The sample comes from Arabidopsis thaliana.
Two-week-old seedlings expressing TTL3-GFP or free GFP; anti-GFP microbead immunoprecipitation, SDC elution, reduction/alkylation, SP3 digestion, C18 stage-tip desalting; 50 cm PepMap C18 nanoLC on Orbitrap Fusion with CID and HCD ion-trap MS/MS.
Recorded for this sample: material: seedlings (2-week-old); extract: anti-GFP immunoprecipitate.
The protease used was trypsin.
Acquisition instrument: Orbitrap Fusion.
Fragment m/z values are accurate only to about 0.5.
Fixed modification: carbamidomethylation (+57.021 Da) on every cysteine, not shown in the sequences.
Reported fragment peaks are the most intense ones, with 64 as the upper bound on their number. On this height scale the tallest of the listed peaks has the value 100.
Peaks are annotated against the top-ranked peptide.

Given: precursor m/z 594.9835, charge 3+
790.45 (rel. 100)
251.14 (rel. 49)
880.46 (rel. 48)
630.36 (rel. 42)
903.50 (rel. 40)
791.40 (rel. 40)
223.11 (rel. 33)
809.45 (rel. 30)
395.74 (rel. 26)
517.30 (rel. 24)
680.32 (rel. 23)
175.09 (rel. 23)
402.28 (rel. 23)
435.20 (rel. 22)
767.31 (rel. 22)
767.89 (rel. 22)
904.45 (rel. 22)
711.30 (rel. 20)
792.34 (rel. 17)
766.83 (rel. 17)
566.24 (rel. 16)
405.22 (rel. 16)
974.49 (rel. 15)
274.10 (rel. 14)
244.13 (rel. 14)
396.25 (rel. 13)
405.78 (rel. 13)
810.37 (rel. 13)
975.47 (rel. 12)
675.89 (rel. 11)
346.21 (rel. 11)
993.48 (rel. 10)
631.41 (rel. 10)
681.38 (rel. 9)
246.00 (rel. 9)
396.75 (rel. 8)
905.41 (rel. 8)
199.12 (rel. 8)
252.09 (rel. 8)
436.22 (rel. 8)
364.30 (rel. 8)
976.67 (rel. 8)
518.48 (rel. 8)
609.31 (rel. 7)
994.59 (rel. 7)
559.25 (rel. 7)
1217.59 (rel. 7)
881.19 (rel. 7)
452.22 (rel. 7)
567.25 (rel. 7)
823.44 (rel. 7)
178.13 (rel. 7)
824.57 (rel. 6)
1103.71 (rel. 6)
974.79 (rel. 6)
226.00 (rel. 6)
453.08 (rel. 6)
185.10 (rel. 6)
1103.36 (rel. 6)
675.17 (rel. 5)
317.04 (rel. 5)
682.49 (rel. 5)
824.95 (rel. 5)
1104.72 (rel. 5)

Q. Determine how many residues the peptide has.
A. It has 15 residues.

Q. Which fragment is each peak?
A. {"y6": 790.45, "b2": 251.14, "b8": 880.46, "y5": 630.36, "y7": 903.50, "y6 M+1": 791.40, "a2": 223.11, "b7": 809.45, "y6²⁺": 395.74, "y4": 517.30, "b6": 680.32, "y1": 175.09, "y3": 402.28, "b4": 435.20, "y13²⁺": 767.31, "y7 M+1": 904.45, "b5": 566.24, "b7²⁺": 405.22, "y8": 974.49, "y2": 274.10, "b7 M+1": 810.37, "b3-H2O": 346.21, "b9": 993.48, "y5 M+1": 631.41, "b6 M+1": 681.38, "b4 M+1": 436.22, "b3": 364.30, "y4 M+1": 518.48, "y10²⁺": 609.31, "b9 M+1": 994.59, "y10": 1217.59, "y7²⁺": 452.22, "b5 M+1": 567.25, "y14²⁺": 823.44, "y9": 1103.71, "y9 M+1": 1104.72}

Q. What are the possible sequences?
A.
#1 HLLAMNEAICIDKVR (confidence 99%)

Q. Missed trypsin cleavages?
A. Total missed: 1 (after K13).

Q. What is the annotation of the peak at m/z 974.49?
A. Peak at m/z 974.49, assigned y8: the last 8 residues (AICIDKVR), charge 1+.

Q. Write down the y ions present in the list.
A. y1, y2, y3, y4, y5, y6, y7, y8, y9, y10, y13 and y14.

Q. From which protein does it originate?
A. Beta-glucosidase 21 (BGLU21, Q9C525), residues 447 to 461; number of other genes with the same peptide: 4.